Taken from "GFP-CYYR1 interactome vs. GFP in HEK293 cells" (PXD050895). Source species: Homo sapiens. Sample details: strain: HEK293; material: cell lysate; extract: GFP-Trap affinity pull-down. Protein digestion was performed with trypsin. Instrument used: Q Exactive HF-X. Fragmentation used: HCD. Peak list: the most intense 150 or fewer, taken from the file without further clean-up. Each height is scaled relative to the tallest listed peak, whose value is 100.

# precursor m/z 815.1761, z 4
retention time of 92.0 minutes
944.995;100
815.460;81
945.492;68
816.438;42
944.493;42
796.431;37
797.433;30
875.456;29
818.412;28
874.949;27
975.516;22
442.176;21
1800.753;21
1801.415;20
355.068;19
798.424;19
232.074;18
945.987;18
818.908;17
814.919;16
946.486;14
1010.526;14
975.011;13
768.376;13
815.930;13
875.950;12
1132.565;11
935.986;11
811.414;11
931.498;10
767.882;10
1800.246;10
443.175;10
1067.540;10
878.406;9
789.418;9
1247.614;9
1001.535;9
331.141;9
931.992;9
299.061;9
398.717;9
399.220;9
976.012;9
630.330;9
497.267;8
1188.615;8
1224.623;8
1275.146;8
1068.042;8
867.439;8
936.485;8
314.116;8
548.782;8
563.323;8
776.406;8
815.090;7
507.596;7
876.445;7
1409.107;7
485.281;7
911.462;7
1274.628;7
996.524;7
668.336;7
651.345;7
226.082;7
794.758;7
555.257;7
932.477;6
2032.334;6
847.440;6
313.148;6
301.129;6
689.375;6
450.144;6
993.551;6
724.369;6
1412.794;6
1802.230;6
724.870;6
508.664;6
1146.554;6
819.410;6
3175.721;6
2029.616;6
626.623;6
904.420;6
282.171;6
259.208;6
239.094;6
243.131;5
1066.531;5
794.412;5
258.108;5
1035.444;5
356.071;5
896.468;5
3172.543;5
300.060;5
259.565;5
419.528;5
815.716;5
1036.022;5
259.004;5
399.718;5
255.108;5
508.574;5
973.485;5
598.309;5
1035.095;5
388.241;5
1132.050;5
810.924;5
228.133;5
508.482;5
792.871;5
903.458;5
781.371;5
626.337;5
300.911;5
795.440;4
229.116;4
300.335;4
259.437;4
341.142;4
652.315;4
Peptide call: NVPNTALTALENASILTSSLTAEDDRGGSVIK
Probability: 0.90
Modifications: none
Formula: C137H233N39O52
Error: -1.0 ppm
Intensity explained: 22%
Bonds covered: 15 of 31
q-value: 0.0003
Protein match: Serine/threonine-protein kinase Nek3 (NEK3, P51956)
Order not fixed by the main ion series: N1-T5, A6-L7, S19-L20, A22-K32
Fragment annotation: 724.37 is y14++; 724.87 is y14++ 13C; 767.88 is y15++; 794.41 is b8-NH3; 810.92 is precursor-NH3++++; 811.41 is b8; 818.41 is y16++; 818.91 is y16++ 13C; 819.41 is y16++ 13C2; 874.95 is y17++; 875.46 is y17++ 13C; 875.95 is y17++ 13C2; 876.45 is y17++ 13C3; 911.46 is y27+++; 931.50 is y18++; 931.99 is y18++ 13C; 975.01 is y19++; 975.52 is y19++ 13C; 976.01 is y19++ 13C2; 1001.54 is y20-H2O++; 1010.53 is y20++; 1067.54 is y21++; 1068.04 is y21++ 13C; 1132.05 is y22++; 1146.55 is y11; 1188.62 is y23++; 1247.61 is y12; 1274.63 is y25++